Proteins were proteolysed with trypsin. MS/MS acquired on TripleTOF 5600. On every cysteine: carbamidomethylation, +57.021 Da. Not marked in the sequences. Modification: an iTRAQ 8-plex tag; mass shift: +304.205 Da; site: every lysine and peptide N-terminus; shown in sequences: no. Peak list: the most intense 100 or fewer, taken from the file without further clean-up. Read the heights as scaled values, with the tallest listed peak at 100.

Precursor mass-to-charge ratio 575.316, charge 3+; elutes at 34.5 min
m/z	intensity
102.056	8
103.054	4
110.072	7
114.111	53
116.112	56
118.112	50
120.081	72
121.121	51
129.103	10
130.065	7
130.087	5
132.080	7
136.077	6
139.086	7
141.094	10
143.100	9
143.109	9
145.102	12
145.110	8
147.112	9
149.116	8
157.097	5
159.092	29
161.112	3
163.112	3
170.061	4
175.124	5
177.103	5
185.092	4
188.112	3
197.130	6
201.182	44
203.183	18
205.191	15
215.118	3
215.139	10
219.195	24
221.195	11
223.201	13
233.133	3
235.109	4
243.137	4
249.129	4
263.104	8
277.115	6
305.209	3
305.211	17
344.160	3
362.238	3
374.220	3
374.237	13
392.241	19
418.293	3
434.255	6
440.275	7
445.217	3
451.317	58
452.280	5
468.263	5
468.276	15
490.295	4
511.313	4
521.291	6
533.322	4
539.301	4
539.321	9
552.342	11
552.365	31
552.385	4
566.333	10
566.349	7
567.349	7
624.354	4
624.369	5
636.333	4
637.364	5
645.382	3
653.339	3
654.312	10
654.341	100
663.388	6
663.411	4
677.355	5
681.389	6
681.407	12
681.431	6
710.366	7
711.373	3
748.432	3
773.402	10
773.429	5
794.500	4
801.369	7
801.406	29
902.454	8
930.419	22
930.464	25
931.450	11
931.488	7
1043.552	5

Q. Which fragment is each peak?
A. 451.317 (y1 +K) | 552.365 (y2 +T) | 681.407 (y3 +E) | 794.500 (y4 +I) | 392.241 (b1 +S) | 539.321 (b2 +F) | 654.341 (b3 +D) | 801.406 (b4 +F) | 930.464 (b5 +E) | 1043.552 (b6 +I) | 663.388 (y3-H2O) | 636.333 (b3-H2O) | 511.313 (a2) | 902.454 (a5) | 102.056 (E immonium) | 305.211 (tag ion) | 114.111 (reporter) | 116.112 (reporter) | 118.112 (reporter) | 121.121 (reporter)

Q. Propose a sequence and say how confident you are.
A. SFDFEIETK (high)

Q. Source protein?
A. FACT complex subunit SSRP1 (TNKS1BP1, A0ABI7YJM3), residues 431 to 439.

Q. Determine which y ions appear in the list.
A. y1, y2, y3 and y4.

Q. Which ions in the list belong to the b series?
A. b1, b2, b3, b4, b5 and b6.